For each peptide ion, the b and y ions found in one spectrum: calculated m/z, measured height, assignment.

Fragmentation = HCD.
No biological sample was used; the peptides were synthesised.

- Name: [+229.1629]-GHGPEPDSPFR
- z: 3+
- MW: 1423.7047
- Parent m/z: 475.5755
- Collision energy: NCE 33
1) [175.119:140] (y(1))
2) [210.124:10] (y(3) 2+)
3) [212.629:290] (b(2) 2+)
4) [241.140:330] (b(3) 2+)
5) [287.192:120] (b(1))
6) [289.666:160] (b(4) 2+)
7) [322.187:20] (y(2))
8) [354.187:669] (b(5) 2+)
9) [359.680:170] (y(6) 2+)
10) [402.714:60] (b(6) 2+)
11) [419.240:260] (y(3))
12) [424.251:470] (b(2))
13) [460.227:120] (b(7) 2+)
14) [472.727:30] (y(8) 2+)
15) [481.272:949] (b(3))
16) [501.238:10] (y(9) 2+)
17) [503.743:50] (b(8) 2+)
18) [506.272:749] (y(4))
19) [578.325:20] (b(4))
20) [621.299:160] (y(5))
21) [707.367:180] (b(5))
22) [718.352:999] (y(6))
23) [847.394:100] (y(7))
24) [944.447:50] (y(8))
25) [1001.469:20] (y(9))

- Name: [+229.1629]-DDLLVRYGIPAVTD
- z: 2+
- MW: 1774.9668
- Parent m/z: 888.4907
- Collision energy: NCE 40
1) [134.045:30] (y(1))
2) [235.092:290] (y(2))
3) [334.161:40] (y(3))
4) [345.197:330] (b(1))
5) [460.224:869] (b(2))
6) [502.251:200] (y(5))
7) [552.816:30] (b(7) 2+)
8) [573.308:420] (b(3))
9) [581.327:340] (b(8) 2+)
10) [615.335:20] (y(6))
11) [637.869:190] (b(9) 2+)
12) [686.392:999] (b(4))
13) [721.914:400] (b(11) 2+)
14) [771.448:120] (b(12) 2+)
15) [785.461:320] (b(5))
16) [821.972:30] (b(13) 2+)
17) [941.562:40] (b(6))
18) [991.521:50] (y(9))
19) [1090.589:70] (y(10))
20) [1104.625:20] (b(7))
21) [1161.646:90] (b(8))
22) [1203.673:60] (y(11))
23) [1274.731:60] (b(9))
24) [1316.757:230] (y(12))
25) [1431.784:120] (y(13))
26) [1442.820:40] (b(11))

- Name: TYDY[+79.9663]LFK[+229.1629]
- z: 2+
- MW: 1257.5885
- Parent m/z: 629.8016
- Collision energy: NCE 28
1) [265.118:180] (b(2))
2) [376.276:659] (y(1))
3) [380.145:240] (b(3))
4) [497.746:160] (y(5) 2+)
5) [523.344:999] (y(2))
6) [579.278:110] (y(6) 2+)
7) [623.175:290] (b(4))
8) [636.428:460] (y(3))
9) [736.259:90] (b(5))
10) [879.458:180] (y(4))
11) [883.327:20] (b(6))
12) [994.485:430] (y(5))

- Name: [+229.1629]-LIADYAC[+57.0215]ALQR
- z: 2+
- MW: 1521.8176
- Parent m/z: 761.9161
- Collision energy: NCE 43
1) [175.119:699] (y(1))
2) [303.178:150] (y(2))
3) [343.254:999] (b(1))
4) [416.262:90] (y(3))
5) [456.338:390] (b(2))
6) [487.299:120] (y(4))
7) [527.375:160] (b(3))
8) [534.251:60] (y(9) 2+)
9) [642.402:969] (b(4))
10) [647.329:70] (y(5))
11) [718.366:80] (y(6))
12) [805.466:340] (b(5))
13) [876.503:260] (b(6))
14) [881.430:559] (y(7))
15) [996.457:70] (y(8))
16) [1036.533:90] (b(7))
17) [1067.494:110] (y(9))
18) [1107.571:40] (b(8))
19) [1180.578:100] (y(10))

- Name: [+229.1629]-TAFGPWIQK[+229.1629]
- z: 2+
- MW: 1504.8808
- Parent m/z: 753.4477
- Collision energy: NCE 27
1) [331.218:749] (b(1))
2) [376.276:789] (y(1))
3) [402.255:999] (b(2))
4) [450.779:60] (y(5) 2+)
5) [479.290:40] (y(6) 2+)
6) [504.334:849] (y(2))
7) [549.323:839] (b(3))
8) [588.342:40] (y(8) 2+)
9) [606.345:819] (b(4))
10) [617.418:310] (y(3))
11) [703.398:40] (b(5))
12) [803.498:70] (y(4))
13) [889.477:170] (b(6))
14) [900.550:420] (y(5))
15) [957.572:589] (y(6))
16) [1002.561:280] (b(7))
17) [1104.640:310] (y(7))
18) [1130.620:190] (b(8))
19) [1175.677:240] (y(8))